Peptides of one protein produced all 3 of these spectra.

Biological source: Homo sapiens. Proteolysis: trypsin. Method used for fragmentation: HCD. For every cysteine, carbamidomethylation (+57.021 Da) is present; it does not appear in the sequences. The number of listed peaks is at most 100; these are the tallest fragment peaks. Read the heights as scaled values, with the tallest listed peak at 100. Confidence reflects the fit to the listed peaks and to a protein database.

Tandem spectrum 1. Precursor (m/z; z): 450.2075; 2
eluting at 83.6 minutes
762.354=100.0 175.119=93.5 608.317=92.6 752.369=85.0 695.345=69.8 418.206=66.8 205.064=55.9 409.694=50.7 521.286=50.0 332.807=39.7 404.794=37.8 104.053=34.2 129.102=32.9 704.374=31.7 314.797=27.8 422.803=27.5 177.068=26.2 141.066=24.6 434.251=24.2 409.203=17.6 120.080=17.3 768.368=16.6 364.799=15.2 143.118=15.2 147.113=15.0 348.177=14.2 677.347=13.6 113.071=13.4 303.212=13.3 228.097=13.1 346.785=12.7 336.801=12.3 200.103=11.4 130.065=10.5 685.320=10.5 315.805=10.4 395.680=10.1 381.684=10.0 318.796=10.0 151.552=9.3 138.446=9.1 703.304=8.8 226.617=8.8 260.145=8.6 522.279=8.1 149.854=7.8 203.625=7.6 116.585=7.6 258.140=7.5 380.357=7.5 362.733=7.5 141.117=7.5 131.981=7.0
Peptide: M(ox)GSSSMKR (prob. 99%)
Labelled peaks: y1 +R at 175.119, y2 +K at 303.212, y3 +M at 434.251, y4 +S at 521.286, y5 +S at 608.317, y6 +S at 695.345, y6++ at 348.177, y7 +G at 752.369, b2 +M(ox)G at 205.064, y6-H2O at 677.347, b2-CH4SO at 141.066, b3-CH4SO at 228.097, a2 at 177.068, precursor-CH4SO++ at 418.206, immonium M at 104.053

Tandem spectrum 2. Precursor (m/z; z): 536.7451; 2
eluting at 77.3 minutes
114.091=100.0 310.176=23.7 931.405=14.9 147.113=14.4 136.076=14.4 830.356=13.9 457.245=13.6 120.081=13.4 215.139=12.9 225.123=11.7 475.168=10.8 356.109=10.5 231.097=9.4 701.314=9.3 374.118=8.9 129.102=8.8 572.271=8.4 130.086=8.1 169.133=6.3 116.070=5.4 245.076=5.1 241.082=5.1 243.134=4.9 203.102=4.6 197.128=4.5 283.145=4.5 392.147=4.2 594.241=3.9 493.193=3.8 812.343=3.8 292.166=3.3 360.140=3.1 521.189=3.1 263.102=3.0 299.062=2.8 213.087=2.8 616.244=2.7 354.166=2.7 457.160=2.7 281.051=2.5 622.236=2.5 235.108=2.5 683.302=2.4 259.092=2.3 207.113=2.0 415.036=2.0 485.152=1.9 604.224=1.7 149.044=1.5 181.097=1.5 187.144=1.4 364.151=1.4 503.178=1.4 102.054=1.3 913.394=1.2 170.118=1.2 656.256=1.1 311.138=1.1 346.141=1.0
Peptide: (ac)-VTEEDFYK (prob. 99%)
Labelled peaks: y1 +K at 147.113, y2 +Y at 310.176, y3 +F at 457.245, y4 +D at 572.271, y5 +E at 701.314, y6 +E at 830.356, y7 +T at 931.405, b2 +(ac)-VT at 243.134, b5 +EED at 616.244, y1-H2O at 129.102, y1-NH3 at 130.086, y2-H2O at 292.166, y5-H2O at 683.302, y6-H2O at 812.343, y7-H2O at 913.394, b2-H2O at 225.123, b3-H2O at 354.166, a1 at 114.091, a2 at 215.139, int TE-CO at 203.102, int TE-H2O at 213.087, int TE at 231.097, int DF-CO at 235.108, int EE-H2O at 241.082, int ED at 245.076, int EE at 259.092, int DF at 263.102, int FY-CO at 283.145, int FY at 311.138, int EED-H2O at 356.109, int TEE at 360.140, int EED at 374.118, int EDF at 392.147, int TEED at 475.168, int EEDF at 521.189, immonium E at 102.054, immonium F at 120.081, immonium Y at 136.076

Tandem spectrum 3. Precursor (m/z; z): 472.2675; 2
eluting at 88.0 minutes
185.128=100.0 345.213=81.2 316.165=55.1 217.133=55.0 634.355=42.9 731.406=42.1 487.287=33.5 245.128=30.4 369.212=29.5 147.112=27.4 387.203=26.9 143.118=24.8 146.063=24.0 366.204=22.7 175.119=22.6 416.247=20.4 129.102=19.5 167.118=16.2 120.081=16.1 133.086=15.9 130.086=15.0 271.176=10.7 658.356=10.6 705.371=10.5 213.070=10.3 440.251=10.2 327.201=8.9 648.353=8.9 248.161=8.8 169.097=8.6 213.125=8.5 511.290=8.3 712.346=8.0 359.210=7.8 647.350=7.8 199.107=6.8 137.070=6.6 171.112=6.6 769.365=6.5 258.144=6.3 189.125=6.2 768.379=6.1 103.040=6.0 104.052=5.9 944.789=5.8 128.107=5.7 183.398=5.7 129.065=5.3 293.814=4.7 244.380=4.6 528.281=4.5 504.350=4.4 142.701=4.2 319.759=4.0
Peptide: (ac)-GIPFAAPTK (prob. 99%)
Labelled peaks: y1 +K at 147.112, y2 +T at 248.161, y3 +P at 345.213, y4 +A at 416.247, y5 +A at 487.287, y6 +F at 634.355, y7 +P at 731.406, y7++ at 366.204, b2 +(ac)-GI at 213.125, b5 +PFA at 528.281, y1-H2O at 129.102, y1-NH3 at 130.086, y3-H2O at 327.201, a2 at 185.128, int AP at 169.097, int PT-CO at 171.112, int PT at 199.107, int PF-CO at 217.133, int PF at 245.128, int PFA at 316.165, int PFAA at 387.203, immonium F at 120.081

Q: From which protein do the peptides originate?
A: Bile salt-activated lipase (CEL, P19835).

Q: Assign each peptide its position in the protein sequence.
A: GIPFAAPTK (52-60), VTEEDFYK (359-366), MGSSSMKR (525-532).

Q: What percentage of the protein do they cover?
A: The sequence coverage is 25 of 753 residues, equal to 3%.